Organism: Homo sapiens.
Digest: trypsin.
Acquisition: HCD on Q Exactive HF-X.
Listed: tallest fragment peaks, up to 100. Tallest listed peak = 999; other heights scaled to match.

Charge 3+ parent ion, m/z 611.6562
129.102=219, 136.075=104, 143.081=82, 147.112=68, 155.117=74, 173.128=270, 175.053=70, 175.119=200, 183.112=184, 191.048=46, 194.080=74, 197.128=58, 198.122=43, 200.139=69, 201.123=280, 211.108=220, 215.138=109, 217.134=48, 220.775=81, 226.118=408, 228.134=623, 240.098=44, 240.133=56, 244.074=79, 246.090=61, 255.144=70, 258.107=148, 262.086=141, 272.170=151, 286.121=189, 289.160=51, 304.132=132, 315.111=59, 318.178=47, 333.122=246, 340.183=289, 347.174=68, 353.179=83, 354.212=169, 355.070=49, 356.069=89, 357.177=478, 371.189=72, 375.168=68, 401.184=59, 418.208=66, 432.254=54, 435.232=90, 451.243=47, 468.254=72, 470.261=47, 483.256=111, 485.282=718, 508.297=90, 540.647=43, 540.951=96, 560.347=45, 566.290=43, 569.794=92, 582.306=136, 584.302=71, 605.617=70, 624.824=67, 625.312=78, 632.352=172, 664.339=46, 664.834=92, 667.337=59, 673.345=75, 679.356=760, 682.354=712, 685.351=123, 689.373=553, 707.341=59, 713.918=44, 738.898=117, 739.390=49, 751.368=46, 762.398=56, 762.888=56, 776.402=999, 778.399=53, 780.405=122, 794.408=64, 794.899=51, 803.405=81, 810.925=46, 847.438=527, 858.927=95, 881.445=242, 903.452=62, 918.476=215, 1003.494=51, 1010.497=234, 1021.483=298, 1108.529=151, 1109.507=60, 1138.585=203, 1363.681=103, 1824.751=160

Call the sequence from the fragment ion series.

The precursor sits at m/z 611.6562 with charge 3+, so the neutral mass is 1831.947 Da.

y ions in order from the C-terminus, measured from water plus a proton (19.018):
y1 175.119: +156.101 = R
y2 272.170: +97.051 = P
y3 435.232: +163.062 = Y
y4 582.306: +147.074 = F
y5 679.356: +97.050 = P
y6 780.405: +101.049 = T
y7 881.445: +101.040 = T
y8 1010.497: +129.052 = E
y9 1138.585: +128.088 = K
y11 1363.681: +225.096 = a gap (could be P + Q, in either order)
What is left from the last y ion to MH+: 469.27 = an open gap

In the b series, reading runs from the N-terminus and begins at a proton (1.007):
b2 228.134: +227.127 = a gap (could be A + R, or L/I + N, or Q + V, in either order)
b3 357.177: +129.043 = E
b4 470.261: +113.084 = L/I

These singly charged ions give only part of the sequence: [227.127]EL[225.096]KETTPFYPR. Any L could be I.

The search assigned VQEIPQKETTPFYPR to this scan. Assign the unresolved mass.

- VQ: calculated 227.127, observed 227.127
- PQ: calculated 225.111, observed 225.096
Peptide mass: 1831.947 Da (calculated).

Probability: 99%
Peak labels:
136.08 → Y immonium
175.12 → y1
200.14 → a2
211.11 → b2-NH3
228.13 → b2
255.14 → y2-NH3
272.17 → y2
340.18 → y5++
353.18 → internal QEI-H2O
354.21 → internal PQK
357.18 → b3
371.19 → internal QEI
418.21 → y3-NH3
435.23 → y3
468.25 → b8-NH3++
470.26 → b4
483.26 → internal PQKE
569.79 → y9++
582.31 → y4
584.30 → internal PQKET
624.82 → y10-H2O++
625.31 → y10-NH3++
673.35 → y11-H2O++
679.36 → y5
682.35 → y11++
685.35 → internal PQKETT
738.90 → y12++
762.40 → y6-H2O
780.41 → y6
794.41 → y13-H2O++
794.90 → y13-NH3++
803.41 → y13++
858.93 → y14-NH3++
881.45 → y7
1010.50 → y8
1138.59 → y9
1363.68 → y11